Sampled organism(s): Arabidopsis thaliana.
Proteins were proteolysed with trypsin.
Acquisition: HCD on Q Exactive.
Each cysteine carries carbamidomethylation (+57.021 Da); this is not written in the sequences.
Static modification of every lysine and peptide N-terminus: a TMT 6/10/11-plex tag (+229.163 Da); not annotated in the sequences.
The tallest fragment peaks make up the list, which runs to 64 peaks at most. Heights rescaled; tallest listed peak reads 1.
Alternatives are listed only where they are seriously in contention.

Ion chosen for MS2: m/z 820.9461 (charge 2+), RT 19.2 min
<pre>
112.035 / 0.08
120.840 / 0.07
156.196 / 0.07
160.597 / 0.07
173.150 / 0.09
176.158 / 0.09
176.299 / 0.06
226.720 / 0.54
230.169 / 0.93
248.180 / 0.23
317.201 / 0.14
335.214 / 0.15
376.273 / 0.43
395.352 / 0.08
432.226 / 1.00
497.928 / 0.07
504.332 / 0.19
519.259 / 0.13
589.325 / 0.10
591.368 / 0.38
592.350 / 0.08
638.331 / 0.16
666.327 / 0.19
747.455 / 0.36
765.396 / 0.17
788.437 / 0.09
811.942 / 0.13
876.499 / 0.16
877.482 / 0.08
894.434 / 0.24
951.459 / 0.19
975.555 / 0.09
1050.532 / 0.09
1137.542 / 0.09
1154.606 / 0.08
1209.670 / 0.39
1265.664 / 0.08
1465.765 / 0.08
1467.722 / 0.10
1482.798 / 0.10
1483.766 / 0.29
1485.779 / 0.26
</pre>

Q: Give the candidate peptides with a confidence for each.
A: SN[+0.9840]SFVEGVSQK
Assignment confidence: 0.99

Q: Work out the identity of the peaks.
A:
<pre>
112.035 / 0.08 ?
120.840 / 0.07 ?
156.196 / 0.07 ?
160.597 / 0.07 ?
173.150 / 0.09 ?
176.158 / 0.09 ?
176.299 / 0.06 ?
226.720 / 0.54 ?
230.169 / 0.93 whole tag
248.180 / 0.23 ?
317.201 / 0.14 b1
335.214 / 0.15 ?
376.273 / 0.43 y1
395.352 / 0.08 ?
432.226 / 1.00 b2
497.928 / 0.07 ?
504.332 / 0.19 y2
519.259 / 0.13 b3
589.325 / 0.10 ?
591.368 / 0.38 y3
592.350 / 0.08 ?
638.331 / 0.16 a4
666.327 / 0.19 b4
747.455 / 0.36 y5
765.396 / 0.17 b5
788.437 / 0.09 ?
811.942 / 0.13 p-H2O++
876.499 / 0.16 y6
877.482 / 0.08 ?
894.434 / 0.24 b6
951.459 / 0.19 b7
975.555 / 0.09 y7
1050.532 / 0.09 b8
1137.542 / 0.09 b9
1154.606 / 0.08 ?
1209.670 / 0.39 y9
1265.664 / 0.08 ?
1465.765 / 0.08 ?
1467.722 / 0.10 ?
1482.798 / 0.10 ?
1483.766 / 0.29 ?
1485.779 / 0.26 ?
</pre>